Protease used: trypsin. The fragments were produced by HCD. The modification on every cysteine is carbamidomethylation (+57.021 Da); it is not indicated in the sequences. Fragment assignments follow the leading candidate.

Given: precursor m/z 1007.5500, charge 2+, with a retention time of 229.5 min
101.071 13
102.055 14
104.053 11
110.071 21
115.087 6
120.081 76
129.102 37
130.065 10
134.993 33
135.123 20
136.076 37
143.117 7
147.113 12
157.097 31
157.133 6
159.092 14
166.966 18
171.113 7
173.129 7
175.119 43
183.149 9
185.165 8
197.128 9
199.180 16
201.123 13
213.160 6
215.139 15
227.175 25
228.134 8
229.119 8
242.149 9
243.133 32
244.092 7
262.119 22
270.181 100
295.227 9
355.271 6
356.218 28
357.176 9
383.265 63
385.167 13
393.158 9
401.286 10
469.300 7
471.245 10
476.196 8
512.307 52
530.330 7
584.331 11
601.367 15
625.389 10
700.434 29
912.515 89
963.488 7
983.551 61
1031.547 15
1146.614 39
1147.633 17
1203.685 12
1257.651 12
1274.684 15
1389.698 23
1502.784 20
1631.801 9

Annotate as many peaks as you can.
{"Q immonium": 101.071, "E immonium": 102.055, "a1": 129.102, "Y immonium": 136.076, "int(VA-CO)": 143.117, "b1": 157.097, "int(VA)": 171.113, "y1": 175.119, "int(LL-CO)": 199.180, "int(LD-CO)": 201.123, "int(LE-CO)": 215.139, "int(LL)": 227.175, "int(LD)": 229.119, "int(LE)": 243.133, "int(DQ)": 244.092, "b2": 270.181, "a3": 355.271, "int(LLE)": 356.218, "int(LDQ)": 357.176, "b3": 383.265, "y3": 401.286, "int(LLEL)": 469.300, "int(LELD)": 471.245, "b4": 512.307, "y4": 530.330, "y5": 601.367, "b5": 625.389, "y6": 700.434, "y8": 912.515, "y9": 983.551, "b8": 1031.547, "y10": 1146.614, "y11-NH3": 1257.651, "y11": 1274.684, "y12": 1389.698, "y13": 1502.784}

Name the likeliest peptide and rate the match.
{"(carb)-LLLELDQYAPDVAELIR": "confident"}

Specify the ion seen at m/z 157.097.
At m/z 157.097: b1, corresponding to the first residue (L), charge 1+.

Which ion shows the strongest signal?
The m/z 270.181 peak is b2, meaning the first 2 residues (LL), charge 1+.

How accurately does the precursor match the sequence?
A theoretical m/z of 1007.5464 puts the error at +3.6 ppm.